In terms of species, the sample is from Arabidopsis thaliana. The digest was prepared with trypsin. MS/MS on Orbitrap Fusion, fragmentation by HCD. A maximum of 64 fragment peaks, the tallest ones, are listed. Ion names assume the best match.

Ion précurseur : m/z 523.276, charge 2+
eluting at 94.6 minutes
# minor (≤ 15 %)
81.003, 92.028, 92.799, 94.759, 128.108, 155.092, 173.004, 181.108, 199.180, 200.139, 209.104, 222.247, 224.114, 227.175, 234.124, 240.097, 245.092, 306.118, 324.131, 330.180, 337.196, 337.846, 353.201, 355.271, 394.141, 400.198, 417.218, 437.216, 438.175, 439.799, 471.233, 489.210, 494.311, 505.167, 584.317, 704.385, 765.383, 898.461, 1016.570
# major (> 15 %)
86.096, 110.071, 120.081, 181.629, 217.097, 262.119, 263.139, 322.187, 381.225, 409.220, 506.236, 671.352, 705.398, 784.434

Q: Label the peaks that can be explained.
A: 263.14 = y2 +PF, 400.20 = y3 +H, 471.23 = y4 +A, 584.32 = y5 +I, 671.35 = y6 +S, 784.43 = y7 +I, 262.12 = b2 +FN, 245.09 = b2-NH3, 234.12 = a2, 181.11 = int. AH-CO, 209.10 = int. AH, 322.19 = int. IAH, 409.22 = int. SIAH, 86.10 = Imm-L/I, 110.07 = Imm-H, 120.08 = Imm-F

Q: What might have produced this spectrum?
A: FNISIAHPF, probability 99%